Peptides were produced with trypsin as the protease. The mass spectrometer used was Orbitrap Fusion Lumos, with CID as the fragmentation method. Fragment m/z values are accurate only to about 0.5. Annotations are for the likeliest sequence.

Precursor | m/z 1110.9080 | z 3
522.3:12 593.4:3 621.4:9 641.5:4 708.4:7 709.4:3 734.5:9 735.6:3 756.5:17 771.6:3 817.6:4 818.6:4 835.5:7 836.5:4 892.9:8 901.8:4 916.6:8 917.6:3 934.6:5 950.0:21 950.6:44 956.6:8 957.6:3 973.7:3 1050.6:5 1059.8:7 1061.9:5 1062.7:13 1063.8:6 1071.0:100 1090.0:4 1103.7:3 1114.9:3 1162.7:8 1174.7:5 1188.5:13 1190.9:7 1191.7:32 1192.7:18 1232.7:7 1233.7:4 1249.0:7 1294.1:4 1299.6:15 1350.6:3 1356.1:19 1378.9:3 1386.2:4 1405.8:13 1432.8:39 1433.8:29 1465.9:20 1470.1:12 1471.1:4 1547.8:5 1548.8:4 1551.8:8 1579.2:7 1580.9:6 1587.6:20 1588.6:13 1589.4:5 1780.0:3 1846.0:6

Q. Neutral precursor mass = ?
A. That works out to 3329.702 Da: (m/z − 1.00728) × 3.

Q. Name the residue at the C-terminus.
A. It is arginine (R).

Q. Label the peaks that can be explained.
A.
956.6  y9
1103.7  y10 +F
1232.7  y11 +E
1432.8  y13 +AE
1547.8  y14 +D
973.7  y17++ +RIE
1071.0  y19++ +PP
1299.6  y23++
1356.1  y24++ +L
1470.1  y26++ +EV
522.3  b2 +[+229.1629]-YE
621.4  b3 +V
734.5  b4 +L
835.5  b5 +T
934.6  b6 +V
1062.7  b7 +Q
1191.7  b8 +E
771.6  b11++ +PPR
892.9  b13++ +IE
950.0  b14++ +D
1114.9  b17++ +AEE
1188.5  b18++ +F
817.6  b5-H2O
916.6  b6-H2O
1174.7  b8-NH3
593.4  a3
735.6  b4 isotope
836.5  b5 isotope
917.6  b6-H2O isotope
957.6  y9 isotope
1063.8  b7 isotope
1192.7  b8 isotope
1233.7  y11 isotope
1433.8  y13 isotope
1548.8  y14 isotope

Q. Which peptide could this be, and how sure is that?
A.
- [+229.1629]-YEVLTVQEPPRIEDAEEFPNLAVASER - 99%

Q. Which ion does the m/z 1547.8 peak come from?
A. m/z: 1547.8 | Ion: y14 | Description: the last 14 residues (DAEEFPNLAVASER), charge 1+

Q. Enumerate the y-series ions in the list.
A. y9, y10, y11, y13, y14, y17, y19, y23, y24 and y26.